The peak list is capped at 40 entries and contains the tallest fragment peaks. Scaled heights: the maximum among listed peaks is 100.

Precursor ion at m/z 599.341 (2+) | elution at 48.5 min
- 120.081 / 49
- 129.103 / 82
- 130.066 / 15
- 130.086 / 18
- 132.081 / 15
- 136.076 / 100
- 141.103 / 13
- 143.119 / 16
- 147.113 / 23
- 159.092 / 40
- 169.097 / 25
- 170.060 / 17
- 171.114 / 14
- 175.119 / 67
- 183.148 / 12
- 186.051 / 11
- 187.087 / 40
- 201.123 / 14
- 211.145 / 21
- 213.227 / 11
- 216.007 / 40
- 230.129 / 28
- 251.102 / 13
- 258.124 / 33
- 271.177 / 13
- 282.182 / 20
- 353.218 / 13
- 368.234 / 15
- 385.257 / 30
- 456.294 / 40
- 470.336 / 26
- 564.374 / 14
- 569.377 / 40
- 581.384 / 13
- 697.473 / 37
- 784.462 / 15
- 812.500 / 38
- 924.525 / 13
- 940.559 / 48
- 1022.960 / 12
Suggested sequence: AWQDKLAPIR, 99%
Modified residues: none
Molecular formula: C55H88N16O14
Monoisotopic mass: 1196.6666 Da
Matched intensity: 39%
Cleavages seen: 7 of 9
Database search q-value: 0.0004
Residues the ladder does not order: A1-W2, P8-I9
Interpreted peaks:
mz,ion
159.092,immonium W
175.119,y1
230.129,a2
258.124,b2
271.177,y2-NH3
282.182,int LAP
385.257,y3
456.294,y4
569.377,y5
697.473,y6
812.500,y7
940.559,y8

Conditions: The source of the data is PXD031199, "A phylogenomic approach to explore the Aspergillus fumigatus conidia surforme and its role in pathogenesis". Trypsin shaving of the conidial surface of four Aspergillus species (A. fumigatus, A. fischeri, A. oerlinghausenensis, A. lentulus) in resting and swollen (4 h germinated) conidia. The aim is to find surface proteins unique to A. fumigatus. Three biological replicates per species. Digestion protease: trypsin. The experiment used Q Exactive HF as its mass spectrometer.